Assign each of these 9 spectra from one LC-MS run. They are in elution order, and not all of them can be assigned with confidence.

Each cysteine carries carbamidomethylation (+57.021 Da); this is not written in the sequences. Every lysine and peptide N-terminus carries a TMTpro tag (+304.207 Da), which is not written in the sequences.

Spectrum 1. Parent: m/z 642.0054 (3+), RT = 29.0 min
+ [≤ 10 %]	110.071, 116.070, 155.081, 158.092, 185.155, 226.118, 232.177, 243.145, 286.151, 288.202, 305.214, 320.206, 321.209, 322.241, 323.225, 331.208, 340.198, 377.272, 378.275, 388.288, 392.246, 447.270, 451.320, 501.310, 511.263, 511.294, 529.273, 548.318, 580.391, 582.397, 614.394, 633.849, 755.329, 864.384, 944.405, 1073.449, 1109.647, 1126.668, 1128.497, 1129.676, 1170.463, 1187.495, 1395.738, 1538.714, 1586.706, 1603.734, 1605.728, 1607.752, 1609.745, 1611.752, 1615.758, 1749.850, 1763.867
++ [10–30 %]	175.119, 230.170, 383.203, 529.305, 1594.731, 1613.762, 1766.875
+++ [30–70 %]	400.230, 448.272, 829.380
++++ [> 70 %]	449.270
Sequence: KNEDGNEEPGAR
Estimated probability: 99%
Annotated peaks: 158.092 y1-NH3, 175.119 y1, 226.118 internal PGA, 286.151 y3-NH3, 305.214 tag ion, 383.203 y4-NH3, 400.230 y4, 511.263 y5-H2O, 529.273 y5, 548.318 b4(2+), 633.849 b6(2+), 755.329 y7-NH3, 829.380 y8, 944.405 y9, 1073.449 y10, 1170.463 y11-NH3, 1187.495 y11, 1395.738 b7

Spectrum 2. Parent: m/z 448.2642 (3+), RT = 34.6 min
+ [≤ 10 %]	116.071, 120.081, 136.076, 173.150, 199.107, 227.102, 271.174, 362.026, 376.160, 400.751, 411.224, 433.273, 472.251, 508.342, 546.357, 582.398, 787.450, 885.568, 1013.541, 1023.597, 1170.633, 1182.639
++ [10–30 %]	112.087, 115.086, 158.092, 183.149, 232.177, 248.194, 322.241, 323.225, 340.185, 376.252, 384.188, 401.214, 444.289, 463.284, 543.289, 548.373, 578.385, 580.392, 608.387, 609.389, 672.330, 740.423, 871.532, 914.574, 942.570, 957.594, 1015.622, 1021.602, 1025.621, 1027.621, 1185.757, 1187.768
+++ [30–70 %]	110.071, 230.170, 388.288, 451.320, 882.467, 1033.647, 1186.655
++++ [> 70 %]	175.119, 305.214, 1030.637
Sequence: RPLEAAPER
Estimated probability: 99%
Annotated peaks: 112.087 imm R-NH3, 158.092 y1-NH3, 175.119 y1, 271.174 b2-NH3(2+), 305.214 tag ion, 340.185 internal PLE, 384.188 y3-NH3, 400.751 b4(2+), 401.214 y3, 411.224 internal PLEA, 472.251 y4, 543.289 y5, 672.330 y6, 871.532 b5, 882.467 y8, 914.574 a6, 942.570 b6, 1021.602 b7-H2O

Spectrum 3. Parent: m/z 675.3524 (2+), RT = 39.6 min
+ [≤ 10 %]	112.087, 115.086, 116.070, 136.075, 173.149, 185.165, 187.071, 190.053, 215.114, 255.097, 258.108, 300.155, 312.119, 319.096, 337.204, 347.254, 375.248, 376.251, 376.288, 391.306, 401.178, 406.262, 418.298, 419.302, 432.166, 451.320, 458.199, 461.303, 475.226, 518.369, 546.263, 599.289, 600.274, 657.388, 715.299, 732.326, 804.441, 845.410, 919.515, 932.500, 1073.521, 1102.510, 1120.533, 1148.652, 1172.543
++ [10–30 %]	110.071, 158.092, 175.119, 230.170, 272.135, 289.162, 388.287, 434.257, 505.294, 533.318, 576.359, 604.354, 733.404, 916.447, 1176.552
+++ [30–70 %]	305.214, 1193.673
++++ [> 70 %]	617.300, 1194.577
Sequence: EAIDAAGEGGR
Estimated probability: 99%
Annotated peaks: 112.087 imm R-NH3, 158.092 y1-NH3, 175.119 y1, 215.114 y2-NH3, 258.108 internal DAA, 272.135 y3-NH3, 289.162 y3, 300.155 internal AID, 305.214 tag ion, 401.178 y4-NH3, 406.262 a1, 434.257 b1, 458.199 y5-NH3, 475.226 y5, 505.294 b2, 546.263 y6, 599.289 y7-H2O, 600.274 y7-NH3, 617.300 y7, 715.299 y8-NH3, 732.326 y8, 733.404 b4, 804.441 b5, 845.410 y9, 916.447 y10, 932.500 b7

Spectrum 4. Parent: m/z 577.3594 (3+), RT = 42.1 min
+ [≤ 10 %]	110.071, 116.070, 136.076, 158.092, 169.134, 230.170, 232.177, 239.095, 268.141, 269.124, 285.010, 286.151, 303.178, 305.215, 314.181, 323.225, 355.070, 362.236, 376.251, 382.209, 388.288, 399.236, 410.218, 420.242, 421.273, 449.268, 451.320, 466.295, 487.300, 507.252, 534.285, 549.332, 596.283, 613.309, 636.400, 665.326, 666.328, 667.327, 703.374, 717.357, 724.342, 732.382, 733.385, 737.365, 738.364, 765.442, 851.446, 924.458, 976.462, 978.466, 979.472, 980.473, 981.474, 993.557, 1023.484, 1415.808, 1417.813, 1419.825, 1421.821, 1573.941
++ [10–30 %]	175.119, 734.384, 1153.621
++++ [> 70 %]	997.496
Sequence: KVEEANK
Estimated probability: 80%
Also possible: KEDLGQK (prob. 10%)
Annotated peaks for the first candidate: 305.215 tag ion, 451.320 y1, 636.400 y3, 765.442 y4, 993.557 y6

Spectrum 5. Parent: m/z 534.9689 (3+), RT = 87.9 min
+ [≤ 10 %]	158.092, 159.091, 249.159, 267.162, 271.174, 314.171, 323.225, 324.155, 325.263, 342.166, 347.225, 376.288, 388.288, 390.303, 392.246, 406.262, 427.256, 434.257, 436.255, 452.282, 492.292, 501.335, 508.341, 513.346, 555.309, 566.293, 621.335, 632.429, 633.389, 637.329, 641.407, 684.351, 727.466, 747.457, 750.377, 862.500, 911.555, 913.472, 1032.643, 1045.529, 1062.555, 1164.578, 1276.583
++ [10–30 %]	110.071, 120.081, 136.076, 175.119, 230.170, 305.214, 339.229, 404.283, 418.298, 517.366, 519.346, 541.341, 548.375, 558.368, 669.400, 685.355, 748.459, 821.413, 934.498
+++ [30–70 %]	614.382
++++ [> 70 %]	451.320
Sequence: VHQLAEEFGLR
Estimated probability: 99%
Annotated peaks: 110.071 imm H, 120.081 imm F, 158.092 y1-NH3, 175.119 y1, 271.174 b2(2+), 305.214 tag ion, 314.171 internal LAE, 376.288 a1, 404.283 b1, 492.292 y4, 513.346 a2, 541.341 b2, 621.335 y5, 641.407 a3, 669.400 b3, 750.377 y6, 821.413 y7, 934.498 y8, 1045.529 y9-NH3, 1062.555 y9

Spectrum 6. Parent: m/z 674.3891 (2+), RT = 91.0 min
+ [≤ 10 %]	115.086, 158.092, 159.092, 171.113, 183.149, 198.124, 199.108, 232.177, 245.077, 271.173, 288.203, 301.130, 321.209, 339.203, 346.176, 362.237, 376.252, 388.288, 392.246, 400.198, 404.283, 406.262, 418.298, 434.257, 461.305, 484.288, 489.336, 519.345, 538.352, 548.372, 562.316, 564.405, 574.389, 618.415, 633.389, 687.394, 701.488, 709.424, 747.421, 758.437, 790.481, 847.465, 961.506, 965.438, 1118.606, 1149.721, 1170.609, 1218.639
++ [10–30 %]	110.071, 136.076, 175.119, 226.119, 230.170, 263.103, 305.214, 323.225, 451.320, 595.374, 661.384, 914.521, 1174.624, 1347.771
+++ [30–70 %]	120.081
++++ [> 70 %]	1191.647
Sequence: EGAVWNVLR
Estimated probability: 99%
Annotated peaks: 158.092 y1-NH3, 159.092 imm W, 175.119 y1, 288.203 y2, 305.214 tag ion, 406.262 a1, 434.257 b1, 484.288 y4-NH3, 562.316 b3, 633.389 a4, 661.384 b4, 687.394 y5, 847.465 b5, 914.521 y8, 961.506 b6, 1347.771 parent

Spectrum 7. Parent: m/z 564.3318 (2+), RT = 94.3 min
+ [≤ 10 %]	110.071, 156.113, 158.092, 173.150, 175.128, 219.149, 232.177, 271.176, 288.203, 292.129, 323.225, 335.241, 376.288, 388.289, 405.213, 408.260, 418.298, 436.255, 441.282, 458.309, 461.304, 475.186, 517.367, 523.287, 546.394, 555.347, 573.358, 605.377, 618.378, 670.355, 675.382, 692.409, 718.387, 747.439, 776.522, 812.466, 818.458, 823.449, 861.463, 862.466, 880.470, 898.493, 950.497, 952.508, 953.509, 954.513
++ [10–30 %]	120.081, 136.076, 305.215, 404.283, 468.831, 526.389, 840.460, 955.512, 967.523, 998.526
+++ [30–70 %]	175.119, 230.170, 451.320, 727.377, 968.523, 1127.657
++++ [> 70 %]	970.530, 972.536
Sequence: MSFGLLR
Estimated probability: 99%
Annotated peaks: 120.081 imm F, 158.092 y1-NH3, 175.119 y1, 271.176 y2-NH3, 288.203 y2, 305.215 tag ion, 408.260 a1, 436.255 b1, 441.282 y4-NH3, 458.309 y4, 523.287 b2, 605.377 y5, 670.355 b3, 675.382 y6-NH3, 692.409 y6, 727.377 b4, 812.466 a5, 840.460 b5, 1127.657 parent

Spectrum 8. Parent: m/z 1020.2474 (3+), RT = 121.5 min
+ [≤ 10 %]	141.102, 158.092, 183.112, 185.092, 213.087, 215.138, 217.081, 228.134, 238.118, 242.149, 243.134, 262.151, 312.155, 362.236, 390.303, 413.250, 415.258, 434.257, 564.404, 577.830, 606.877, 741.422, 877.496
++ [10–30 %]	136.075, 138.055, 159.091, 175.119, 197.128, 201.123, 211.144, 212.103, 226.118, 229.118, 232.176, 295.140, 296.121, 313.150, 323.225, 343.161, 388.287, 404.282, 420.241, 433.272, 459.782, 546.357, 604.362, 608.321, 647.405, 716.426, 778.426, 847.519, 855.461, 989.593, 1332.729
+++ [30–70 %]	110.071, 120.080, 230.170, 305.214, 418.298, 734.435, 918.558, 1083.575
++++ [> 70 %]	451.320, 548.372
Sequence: GAITSIAALDDPQSIVLQLGQDPK
Estimated probability: 90%
Annotated peaks: 295.140 internal PQS-H2O, 305.214 tag ion, 313.150 internal PQS, 362.236 b1, 415.258 b2-H2O, 433.272 b2, 451.320 y1, 546.357 b3, 548.372 y2, 647.405 b4, 716.426 b5-H2O, 734.435 b5, 847.519 b6, 918.558 b7, 989.593 b8, 1332.729 b11

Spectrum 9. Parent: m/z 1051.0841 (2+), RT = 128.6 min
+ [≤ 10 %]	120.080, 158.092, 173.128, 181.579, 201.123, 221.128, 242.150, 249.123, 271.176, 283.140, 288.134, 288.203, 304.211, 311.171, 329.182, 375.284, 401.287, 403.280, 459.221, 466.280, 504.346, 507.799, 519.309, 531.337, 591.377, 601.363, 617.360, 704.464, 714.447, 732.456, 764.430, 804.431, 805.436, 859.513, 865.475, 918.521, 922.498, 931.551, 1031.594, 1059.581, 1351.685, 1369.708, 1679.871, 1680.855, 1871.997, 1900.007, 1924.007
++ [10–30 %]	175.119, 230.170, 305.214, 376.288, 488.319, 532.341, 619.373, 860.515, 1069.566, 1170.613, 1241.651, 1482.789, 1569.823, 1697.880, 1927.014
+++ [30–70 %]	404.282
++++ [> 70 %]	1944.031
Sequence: VQSLQATFGTFESLLR
Estimated probability: 99%
Annotated peaks: 120.080 imm F, 158.092 y1-NH3, 173.128 internal SL-CO, 175.119 y1, 201.123 internal SL, 221.128 internal TF-CO, 242.150 internal LQ, 249.123 internal TF, 271.176 y2-NH3, 288.203 y2, 305.214 tag ion, 311.171 internal QSL-H2O, 329.182 internal QSL, 376.288 a1, 401.287 y3, 404.282 b1, 488.319 y4, 504.346 a2, 532.341 b2, 591.377 a3, 601.363 b3-H2O, 617.360 y5, 619.373 b3, 704.464 a4, 714.447 b4-H2O, 732.456 b4, 764.430 y6, 860.515 b5, 865.475 y7, 922.498 y8, 931.551 b6, 1069.566 y9, 1170.613 y10, 1241.651 y11, 1369.708 y12, 1482.789 y13, 1569.823 y14, 1679.871 y15-H2O, 1680.855 y15-NH3, 1697.880 y15

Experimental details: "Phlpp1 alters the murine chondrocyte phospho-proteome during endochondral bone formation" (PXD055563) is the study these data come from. The biological material was derived from Mus musculus. Conditions of this sample: material: chondrocytes; extract: total protein (unenriched); fraction: 08. The protease used was trypsin. Tandem mass spectra were obtained on Orbitrap Fusion Lumos.